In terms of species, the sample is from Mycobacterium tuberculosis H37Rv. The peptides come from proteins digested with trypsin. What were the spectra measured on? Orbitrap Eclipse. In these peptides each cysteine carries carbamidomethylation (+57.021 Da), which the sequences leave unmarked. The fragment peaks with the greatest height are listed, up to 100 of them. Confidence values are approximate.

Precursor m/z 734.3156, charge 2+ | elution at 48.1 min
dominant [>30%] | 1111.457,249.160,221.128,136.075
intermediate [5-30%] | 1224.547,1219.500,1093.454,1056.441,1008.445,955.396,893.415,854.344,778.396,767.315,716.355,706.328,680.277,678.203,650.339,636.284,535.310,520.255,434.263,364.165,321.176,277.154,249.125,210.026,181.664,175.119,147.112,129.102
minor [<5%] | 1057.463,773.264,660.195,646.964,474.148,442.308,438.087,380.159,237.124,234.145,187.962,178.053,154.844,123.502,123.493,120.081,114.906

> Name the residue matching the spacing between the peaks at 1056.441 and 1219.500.
They sit 163.059 apart, and that matches tyrosine (Y) (residue mass 163.063).

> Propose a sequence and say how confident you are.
{"TFYTTSSCGVCGK": "almost certain"}

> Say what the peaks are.
imm F	120.081
y1-H2O+	129.102
imm Y	136.075
y1+	147.112
a2+	221.128
b2+	249.125
y3+	364.165
y5+	520.255
y6+	680.277
y7+	767.315
y8+	854.344
y9+	955.396
y10+	1056.441
y11+	1219.500

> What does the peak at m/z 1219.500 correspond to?
The peak at m/z 1219.500 is assigned to y11+, which represents the last 11 residues (YTTSSCGVCGK), charge 1+.

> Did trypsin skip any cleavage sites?
It has none.